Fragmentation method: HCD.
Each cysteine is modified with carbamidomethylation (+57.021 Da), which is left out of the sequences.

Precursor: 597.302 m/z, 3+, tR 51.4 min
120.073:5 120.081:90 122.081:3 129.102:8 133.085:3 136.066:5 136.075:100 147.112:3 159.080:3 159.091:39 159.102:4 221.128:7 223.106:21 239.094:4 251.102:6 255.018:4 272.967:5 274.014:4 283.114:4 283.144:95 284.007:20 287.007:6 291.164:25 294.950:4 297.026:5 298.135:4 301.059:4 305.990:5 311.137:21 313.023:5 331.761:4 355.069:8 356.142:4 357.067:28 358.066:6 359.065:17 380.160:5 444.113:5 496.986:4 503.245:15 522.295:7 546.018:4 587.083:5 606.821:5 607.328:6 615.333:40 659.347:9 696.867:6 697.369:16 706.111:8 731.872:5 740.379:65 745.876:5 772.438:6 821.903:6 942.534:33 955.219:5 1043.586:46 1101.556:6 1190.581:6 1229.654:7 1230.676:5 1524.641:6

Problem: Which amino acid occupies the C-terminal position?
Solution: That is lysine (K).

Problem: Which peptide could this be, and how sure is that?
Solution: FYSYWTGLLRPDSGK
Confidence: firm, 99%

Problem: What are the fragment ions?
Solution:
  120.081 immonium F
  129.102 y1-H2O
  136.075 immonium Y
  147.112 y1
  159.091 immonium W
  223.106 internal YS-CO
  251.102 internal YS
  283.144 a2
  291.164 y3
  311.137 b2
  380.160 b3-H2O
  503.245 y5
  522.295 y10++
  606.821 y11-NH3++
  607.328 y11-NH3++ isotope
  615.333 y11++
  659.347 y6
  696.867 y12++
  731.872 y13-NH3++
  740.379 y13++
  772.438 y7
  821.903 y14++
  942.534 y9
  1043.586 y10
  1229.654 y11